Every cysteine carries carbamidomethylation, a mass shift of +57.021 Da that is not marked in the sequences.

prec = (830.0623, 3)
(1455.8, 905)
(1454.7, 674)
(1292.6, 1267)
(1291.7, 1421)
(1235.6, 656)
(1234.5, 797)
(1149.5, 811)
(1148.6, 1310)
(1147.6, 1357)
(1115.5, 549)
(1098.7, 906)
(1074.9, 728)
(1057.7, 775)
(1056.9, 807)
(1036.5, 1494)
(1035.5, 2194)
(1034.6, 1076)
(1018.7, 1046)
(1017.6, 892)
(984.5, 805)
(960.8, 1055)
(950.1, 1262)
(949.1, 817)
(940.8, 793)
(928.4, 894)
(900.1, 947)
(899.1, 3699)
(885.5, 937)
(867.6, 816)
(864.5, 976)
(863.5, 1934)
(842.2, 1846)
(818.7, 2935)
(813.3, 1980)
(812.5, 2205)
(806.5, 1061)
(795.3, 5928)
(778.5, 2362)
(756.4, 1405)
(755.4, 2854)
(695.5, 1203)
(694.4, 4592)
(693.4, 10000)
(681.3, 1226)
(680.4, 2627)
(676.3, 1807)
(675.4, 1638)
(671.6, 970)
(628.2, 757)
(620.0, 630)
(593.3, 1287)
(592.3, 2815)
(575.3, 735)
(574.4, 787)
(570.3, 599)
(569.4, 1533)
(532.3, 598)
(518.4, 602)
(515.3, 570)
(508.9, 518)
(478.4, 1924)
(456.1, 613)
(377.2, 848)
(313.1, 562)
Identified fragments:
m/z 377.2: y3
m/z 478.4: y4
m/z 592.3: y5
m/z 693.4: y6
m/z 806.5: y7
m/z 863.5: y8
m/z 1034.6: y10
m/z 671.6: y13²⁺
m/z 867.6: y17²⁺
m/z 960.8: y18²⁺
m/z 569.4: b6
m/z 755.4: b7
m/z 812.5: b8
m/z 984.5: b10
m/z 1147.6: b11
m/z 1234.5: b12
m/z 1291.7: b13
m/z 1454.7: b14
m/z 842.2: b17²⁺
m/z 949.1: b19²⁺
m/z 1056.9: b21²⁺
m/z 574.4: y5-H2O
m/z 675.4: y6-H2O
m/z 676.3: y6-NH3
m/z 570.3: b6 M+1
m/z 593.3: y5 M+1
m/z 694.4: y6 M+1
m/z 864.5: y8 M+1
m/z 1235.6: b12 M+1
m/z 1292.6: b13 M+1
Best hit: IPSASIWGN[+0.9840]GYSGYGNGITNTTTR, probable, 95%
Chemical formula: C108H162N30O38
Calculated monoisotopic mass: 2487.1666 Da
Precursor error: -0.6 ppm
Explained intensity: 53%
Source protein: SWI/SNF chromatin-remodeling complex subunit SNF5 (SNF5, P18480)
Residues: 402-425
Protein's organism: Saccharomyces cerevisiae
Neutral mass: 2487.165 Da
Order not shown by the fragments: I1-I6, N9-G10, G15-N16, T22-R24

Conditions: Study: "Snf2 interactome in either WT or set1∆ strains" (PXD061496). Biological source: Saccharomyces cerevisiae. Proteolysis: trypsin. The instrument in this experiment was Orbitrap Fusion. Fragment tolerance: 0.5 m/z.